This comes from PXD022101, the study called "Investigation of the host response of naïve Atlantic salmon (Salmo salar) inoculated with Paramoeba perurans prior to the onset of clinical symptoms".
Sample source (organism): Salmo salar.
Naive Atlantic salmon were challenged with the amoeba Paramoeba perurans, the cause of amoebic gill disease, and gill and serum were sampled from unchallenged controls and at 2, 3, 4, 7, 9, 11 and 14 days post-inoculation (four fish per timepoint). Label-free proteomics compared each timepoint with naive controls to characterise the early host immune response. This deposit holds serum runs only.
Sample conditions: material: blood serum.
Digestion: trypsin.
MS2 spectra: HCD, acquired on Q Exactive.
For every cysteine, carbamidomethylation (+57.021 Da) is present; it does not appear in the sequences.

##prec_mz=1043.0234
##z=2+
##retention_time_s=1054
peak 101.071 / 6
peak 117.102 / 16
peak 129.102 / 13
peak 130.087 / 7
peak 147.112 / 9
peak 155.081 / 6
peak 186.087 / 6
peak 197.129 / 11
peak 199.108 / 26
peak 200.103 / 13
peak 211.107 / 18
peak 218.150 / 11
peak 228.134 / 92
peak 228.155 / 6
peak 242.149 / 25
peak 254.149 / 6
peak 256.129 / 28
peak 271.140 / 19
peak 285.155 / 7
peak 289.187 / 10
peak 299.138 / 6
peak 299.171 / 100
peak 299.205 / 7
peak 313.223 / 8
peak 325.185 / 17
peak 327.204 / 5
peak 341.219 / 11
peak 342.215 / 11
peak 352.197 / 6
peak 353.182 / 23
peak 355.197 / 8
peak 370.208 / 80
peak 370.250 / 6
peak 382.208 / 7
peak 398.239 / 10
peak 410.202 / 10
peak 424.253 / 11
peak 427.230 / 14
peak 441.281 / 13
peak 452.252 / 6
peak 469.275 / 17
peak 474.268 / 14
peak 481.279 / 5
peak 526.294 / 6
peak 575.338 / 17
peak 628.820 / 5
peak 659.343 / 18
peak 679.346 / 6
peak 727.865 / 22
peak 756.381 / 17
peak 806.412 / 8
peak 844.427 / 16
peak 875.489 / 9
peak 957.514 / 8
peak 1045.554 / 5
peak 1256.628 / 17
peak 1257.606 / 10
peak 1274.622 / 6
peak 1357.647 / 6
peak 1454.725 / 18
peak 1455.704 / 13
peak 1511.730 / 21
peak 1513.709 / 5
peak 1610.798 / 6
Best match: no confident match